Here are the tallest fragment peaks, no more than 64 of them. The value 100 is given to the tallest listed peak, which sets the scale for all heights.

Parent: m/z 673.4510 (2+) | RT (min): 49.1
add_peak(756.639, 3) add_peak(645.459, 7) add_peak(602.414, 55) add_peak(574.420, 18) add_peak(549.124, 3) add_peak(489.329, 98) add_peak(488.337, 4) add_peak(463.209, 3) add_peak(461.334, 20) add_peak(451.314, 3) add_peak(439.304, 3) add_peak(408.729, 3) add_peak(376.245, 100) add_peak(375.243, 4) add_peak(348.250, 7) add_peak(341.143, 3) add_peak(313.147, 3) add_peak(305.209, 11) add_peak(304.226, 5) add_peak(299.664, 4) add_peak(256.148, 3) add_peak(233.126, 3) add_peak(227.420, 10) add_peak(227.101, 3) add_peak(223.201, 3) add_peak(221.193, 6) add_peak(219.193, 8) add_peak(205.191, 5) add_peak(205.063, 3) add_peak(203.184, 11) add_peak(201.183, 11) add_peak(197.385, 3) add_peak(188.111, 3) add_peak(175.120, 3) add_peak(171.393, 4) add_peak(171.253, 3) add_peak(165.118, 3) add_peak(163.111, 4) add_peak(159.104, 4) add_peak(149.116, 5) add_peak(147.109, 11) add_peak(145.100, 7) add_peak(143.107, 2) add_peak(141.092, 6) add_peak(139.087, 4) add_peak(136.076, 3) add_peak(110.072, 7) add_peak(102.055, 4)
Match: [iTRAQ8plex]-ALLVPPK[iTRAQ8plex]
Match confidence: 0.65
Close rivals: something else, 0.35
Precursor neutral mass: 1344.887 Da
Fragment ions: [(451.314, "y1"), (376.245, "b1"), (489.329, "b2"), (602.414, "b3"), (348.250, "a1"), (461.334, "a2"), (574.420, "a3")]

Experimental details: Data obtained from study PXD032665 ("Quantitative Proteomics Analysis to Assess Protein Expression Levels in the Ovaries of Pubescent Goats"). The sample analysed here came from Capra hircus. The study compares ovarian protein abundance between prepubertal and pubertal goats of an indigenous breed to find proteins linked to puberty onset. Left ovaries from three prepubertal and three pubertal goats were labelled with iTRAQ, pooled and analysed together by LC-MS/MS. Sample conditions: strain: Anhui white goat; material: ovary; itraq mix: prepubertal and pubertal ovaries. Enzyme: trypsin. For these measurements the instrument was Q Exactive HF.